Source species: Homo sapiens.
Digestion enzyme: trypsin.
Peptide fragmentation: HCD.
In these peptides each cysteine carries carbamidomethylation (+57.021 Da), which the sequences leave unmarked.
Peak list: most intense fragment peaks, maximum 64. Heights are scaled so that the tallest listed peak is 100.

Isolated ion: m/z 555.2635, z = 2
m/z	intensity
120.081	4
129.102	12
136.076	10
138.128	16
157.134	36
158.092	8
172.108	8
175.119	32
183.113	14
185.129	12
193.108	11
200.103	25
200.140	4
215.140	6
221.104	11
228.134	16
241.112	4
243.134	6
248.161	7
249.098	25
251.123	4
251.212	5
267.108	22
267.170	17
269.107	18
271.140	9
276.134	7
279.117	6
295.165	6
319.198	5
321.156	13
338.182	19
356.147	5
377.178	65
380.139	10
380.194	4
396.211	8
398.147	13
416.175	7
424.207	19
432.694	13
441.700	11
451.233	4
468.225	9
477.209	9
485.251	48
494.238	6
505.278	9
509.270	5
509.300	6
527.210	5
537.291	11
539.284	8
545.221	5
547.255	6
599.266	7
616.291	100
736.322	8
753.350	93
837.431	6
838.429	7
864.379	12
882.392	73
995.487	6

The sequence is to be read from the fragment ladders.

The uncharged mass of the precursor at m/z 555.2635 (2+) is 1108.512 Da.

Stepping through the y ions from the C-terminus, beginning from water plus a proton (19.018):
y1 175.119: +156.101 = R
y2 338.182: +163.063 = Y
y3 485.251: +147.069 = F
y4 616.291: +131.040 = M
y5 753.350: +137.059 = H
y6 882.392: +129.042 = E
The last y ion falls 227.13 short of MH+, which corresponds to a gap that could be A + R, or L/I + N, or Q + V

b ladder as read from the N-terminus, with a proton (1.007) as the base:
b2 228.134: +227.127 = a gap that could be A + R, or L/I + N, or Q + V
b4 494.238: +266.104 = a gap that could be E + H

These singly charged ions give only part of the sequence: (227.127 Da)EHMFYR.

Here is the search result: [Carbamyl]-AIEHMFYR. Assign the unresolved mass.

227.127: [Carbamyl]-AI, 227.127 by calculation
The peptide's calculated mass is 1108.512 Da.

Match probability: 0.99
Peak annotations: 120.081 is immonium F, 136.076 is immonium Y, 158.092 is y_1-NH3, 175.119 is y_1, 200.140 is a_2, 215.140 is internal-IE-CO, 228.134 is b_2, 241.112 is internal-HM-CO, 243.134 is internal-IE, 249.098 is internal-EH-H2O, 251.123 is internal-MF-CO, 267.108 is internal-EH, 269.107 is internal-HM, 279.117 is internal-MF, 321.156 is y_2-NH3, 338.182 is y_2, 377.178 is y_5²⁺, 380.139 is internal-EHM-H2O, 380.194 is internal-IEH, 398.147 is internal-EHM, 416.175 is internal-HMF, 432.694 is y_6-H2O²⁺, 441.700 is y_6²⁺, 468.225 is y_3-NH3, 485.251 is y_3, 494.238 is b_4, 545.221 is internal-EHMF, 599.266 is y_4-NH3, 616.291 is y_4, 736.322 is y_5-NH3, 753.350 is y_5, 864.379 is y_6-H2O, 882.392 is y_6